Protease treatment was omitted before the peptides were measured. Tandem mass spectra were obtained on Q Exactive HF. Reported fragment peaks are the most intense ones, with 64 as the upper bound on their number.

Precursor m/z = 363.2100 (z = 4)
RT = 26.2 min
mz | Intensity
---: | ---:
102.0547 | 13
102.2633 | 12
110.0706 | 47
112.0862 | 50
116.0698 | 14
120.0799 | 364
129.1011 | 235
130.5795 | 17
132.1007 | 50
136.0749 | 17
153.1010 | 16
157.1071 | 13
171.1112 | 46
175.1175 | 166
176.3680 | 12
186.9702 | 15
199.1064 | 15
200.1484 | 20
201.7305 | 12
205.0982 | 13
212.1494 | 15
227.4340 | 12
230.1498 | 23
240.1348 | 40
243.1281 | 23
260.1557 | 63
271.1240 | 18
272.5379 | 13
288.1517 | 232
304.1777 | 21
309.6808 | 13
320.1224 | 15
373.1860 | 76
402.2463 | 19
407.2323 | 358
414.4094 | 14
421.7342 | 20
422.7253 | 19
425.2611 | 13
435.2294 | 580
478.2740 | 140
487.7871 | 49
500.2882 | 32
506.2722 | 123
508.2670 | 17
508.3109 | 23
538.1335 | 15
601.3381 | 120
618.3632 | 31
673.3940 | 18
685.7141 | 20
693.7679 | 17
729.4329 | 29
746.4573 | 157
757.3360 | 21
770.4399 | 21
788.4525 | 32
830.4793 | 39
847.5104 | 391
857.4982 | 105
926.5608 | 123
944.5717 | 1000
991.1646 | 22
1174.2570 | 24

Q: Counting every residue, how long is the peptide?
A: Number of residues: 11.

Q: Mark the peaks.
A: 120.0799: imm(F), 175.1175: y1, 260.1557: a2, 271.1240: b2-NH3, 288.1517: b2, 309.6808: y4++, 407.2323: a3, 435.2294: b3, 478.2740: a4, 500.2882: y3-NH3, 506.2722: b4, 508.3109: y8++, 601.3381: y4-NH3, 618.3632: y4, 729.4329: y5-NH3, 746.4573: y5, 770.4399: int PTKTWR, 830.4793: y6-NH3, 847.5104: y6, 926.5608: y7-H2O, 944.5717: y7

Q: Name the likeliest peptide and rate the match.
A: RMFAPTKTWRR - very high

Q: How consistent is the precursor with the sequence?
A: That is an error of +19.7 ppm, since the calculated m/z is 363.2029.

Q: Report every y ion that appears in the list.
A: y1, y4, y5, y6, y7 and y8.

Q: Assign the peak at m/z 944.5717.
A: The ion observed at m/z 944.5717 is y7. It represents the last 7 residues (PTKTWRR), charge 1+.